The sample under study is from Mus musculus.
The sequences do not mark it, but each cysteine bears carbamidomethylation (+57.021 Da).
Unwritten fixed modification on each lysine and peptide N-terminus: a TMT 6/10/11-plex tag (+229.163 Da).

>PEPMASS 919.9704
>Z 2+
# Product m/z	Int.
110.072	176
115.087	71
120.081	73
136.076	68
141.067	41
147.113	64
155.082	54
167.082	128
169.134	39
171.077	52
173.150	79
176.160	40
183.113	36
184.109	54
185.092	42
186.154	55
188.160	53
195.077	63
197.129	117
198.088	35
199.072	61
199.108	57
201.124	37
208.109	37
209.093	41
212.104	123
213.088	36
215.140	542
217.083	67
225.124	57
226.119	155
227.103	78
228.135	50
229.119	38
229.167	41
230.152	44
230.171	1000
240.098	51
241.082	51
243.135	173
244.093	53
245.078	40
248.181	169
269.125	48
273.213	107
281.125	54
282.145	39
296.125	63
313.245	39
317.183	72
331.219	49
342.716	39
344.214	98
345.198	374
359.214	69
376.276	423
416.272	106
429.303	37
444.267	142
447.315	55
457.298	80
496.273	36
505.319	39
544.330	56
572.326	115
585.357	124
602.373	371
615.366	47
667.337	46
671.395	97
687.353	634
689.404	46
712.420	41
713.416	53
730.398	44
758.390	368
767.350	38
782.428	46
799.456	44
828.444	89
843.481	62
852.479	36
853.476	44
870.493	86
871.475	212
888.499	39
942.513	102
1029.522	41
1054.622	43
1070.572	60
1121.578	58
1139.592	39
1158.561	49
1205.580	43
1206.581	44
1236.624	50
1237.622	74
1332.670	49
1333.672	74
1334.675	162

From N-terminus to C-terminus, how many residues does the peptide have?
Its length is 12 residues.

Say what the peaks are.
376.276 is y1 +K; 505.319 is y2 +E; 602.373 is y3 +P; 345.198 is b1 +D; 444.267 is b2 +V; 572.326 is b3 +Q; 687.353 is b4 +D; 758.390 is b5 +A; 871.475 is b6 +I; 942.513 is b7 +A; 1070.572 is b8 +Q; 671.395 is y4-H3PO4; 799.456 is y5-H3PO4; 870.493 is y6-H3PO4; 1054.622 is y8-H3PO4; 1139.592 is b9-H3PO4; 416.272 is a2; 544.330 is a3; 730.398 is a5; 843.481 is a6; 230.171 is cleaved tag

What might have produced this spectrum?
1. DVQDAIAQS(ph)PEK: 99%

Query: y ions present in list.
y1, y2 and y3.

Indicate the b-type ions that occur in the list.
b1, b2, b3, b4, b5, b6, b7 and b8.